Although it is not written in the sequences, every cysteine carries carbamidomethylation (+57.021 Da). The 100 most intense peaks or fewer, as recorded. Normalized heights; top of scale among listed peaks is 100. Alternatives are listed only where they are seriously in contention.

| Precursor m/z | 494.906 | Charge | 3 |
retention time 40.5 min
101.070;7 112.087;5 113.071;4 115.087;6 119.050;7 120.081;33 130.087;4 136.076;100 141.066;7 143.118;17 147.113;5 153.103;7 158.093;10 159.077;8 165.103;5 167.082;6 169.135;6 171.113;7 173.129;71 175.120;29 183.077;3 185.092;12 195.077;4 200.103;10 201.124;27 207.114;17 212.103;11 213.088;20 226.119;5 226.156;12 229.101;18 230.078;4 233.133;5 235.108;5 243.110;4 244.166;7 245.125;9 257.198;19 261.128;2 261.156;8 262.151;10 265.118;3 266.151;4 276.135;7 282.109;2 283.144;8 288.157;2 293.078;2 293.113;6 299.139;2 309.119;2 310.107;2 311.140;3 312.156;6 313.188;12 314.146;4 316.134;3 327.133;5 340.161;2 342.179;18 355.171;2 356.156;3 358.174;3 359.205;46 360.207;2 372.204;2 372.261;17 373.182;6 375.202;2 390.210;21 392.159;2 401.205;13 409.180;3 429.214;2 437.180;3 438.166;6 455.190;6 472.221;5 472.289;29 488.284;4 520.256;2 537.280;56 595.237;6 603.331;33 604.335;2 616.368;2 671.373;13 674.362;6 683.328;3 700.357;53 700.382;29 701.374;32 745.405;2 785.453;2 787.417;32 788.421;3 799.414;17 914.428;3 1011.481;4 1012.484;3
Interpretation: GTAQNPDVYFQSR
Posterior probability: 0.99
Could also be: none
Modifications: none
Theoretical neutral mass: 1481.6899 Da
Explained intensity: 33%
Measured neutral mass: 1481.696 Da
Order not fixed by the main ion series: G1-T2, A3-Q4, V8-Y9
Fragment matches: 101.070: imm. Q, 112.087: imm. R-17, 120.081: imm. F, 136.076: imm. Y, 141.066: b2-18, 158.093: y1-17, 159.077: b2, 175.120: y1, 212.103: b3-18, 245.125: y2-17, 262.151: y2, 312.156: internal PDV, 314.146: internal AQN, 327.133: internal NPD, 340.161: b4-18, 358.174: b4, 372.204: y3-18, 373.182: y3-17, 390.210: y3, 455.190: b5-17, 472.221: b5, 520.256: y4-17, 537.280: y4, 683.328: y5-17, 799.414: y6, 914.428: y7, 1011.481: y8, 1012.484: y8 M+1
Probably co-isolated: SLSPMIPSR (2+), giving 201.124: b2, 288.157: b3, 359.205: y3, 472.289: y4, 603.331: y5, 700.382: y6, 787.417: y7

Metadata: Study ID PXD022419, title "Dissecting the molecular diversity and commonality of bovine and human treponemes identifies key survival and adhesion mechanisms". Recorded for this sample: material: cell pellet. Proteins were subjected to digestion with trypsin. Mass spectrometer: Q Exactive.